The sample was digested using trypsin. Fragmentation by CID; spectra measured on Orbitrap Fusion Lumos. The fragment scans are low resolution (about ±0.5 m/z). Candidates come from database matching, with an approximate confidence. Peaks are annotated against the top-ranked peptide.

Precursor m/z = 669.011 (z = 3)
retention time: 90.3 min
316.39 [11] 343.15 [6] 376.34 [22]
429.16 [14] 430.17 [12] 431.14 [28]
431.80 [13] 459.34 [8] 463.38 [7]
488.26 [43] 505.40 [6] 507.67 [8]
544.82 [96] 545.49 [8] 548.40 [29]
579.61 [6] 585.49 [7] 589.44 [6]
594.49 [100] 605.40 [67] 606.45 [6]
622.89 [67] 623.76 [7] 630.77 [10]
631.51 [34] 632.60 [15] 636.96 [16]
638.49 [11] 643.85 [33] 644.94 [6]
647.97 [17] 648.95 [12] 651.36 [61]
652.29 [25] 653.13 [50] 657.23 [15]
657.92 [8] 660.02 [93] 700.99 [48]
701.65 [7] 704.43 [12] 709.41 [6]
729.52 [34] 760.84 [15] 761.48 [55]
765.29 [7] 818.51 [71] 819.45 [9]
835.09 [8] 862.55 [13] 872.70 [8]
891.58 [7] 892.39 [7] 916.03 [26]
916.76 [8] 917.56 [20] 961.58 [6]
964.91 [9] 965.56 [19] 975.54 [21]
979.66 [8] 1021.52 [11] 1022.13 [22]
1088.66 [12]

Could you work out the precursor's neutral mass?
(m/z − 1.00728) × 3 = 2004.011 Da.

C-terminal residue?
The residue is arginine (R).

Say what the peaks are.
459.34 -> y9 2+; 544.82 -> b8 2+; 548.40 -> y4; 585.49 -> b9-H2O 2+; 594.49 -> b9 2+; 605.40 -> y5; 606.45 -> y5 isotope; 622.89 -> b10 2+; 651.36 -> b11 2+; 700.99 -> b12 2+; 704.43 -> y6; 729.52 -> b13 2+; 761.48 -> y7; 818.51 -> y8; 819.45 -> y8 isotope; 862.55 -> b6; 916.03 -> b16 2+; 917.56 -> y9; 975.54 -> b7; 1088.66 -> b8

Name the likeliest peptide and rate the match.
{"[TMT6plex]-C[Carbamidomethyl]GSQEALIVGGVGC[Carbamidomethyl]NVR": "almost certain"}

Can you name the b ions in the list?
b6, b7, b8, b9, b10, b11, b12, b13 and b16.

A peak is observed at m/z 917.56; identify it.
The peak at m/z 917.56 belongs to y9, i.e. the last 9 residues (VGGVGCNVR), charge 1+.

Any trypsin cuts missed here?
No missed sites.

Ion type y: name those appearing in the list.
y4, y5, y6, y7, y8 and y9.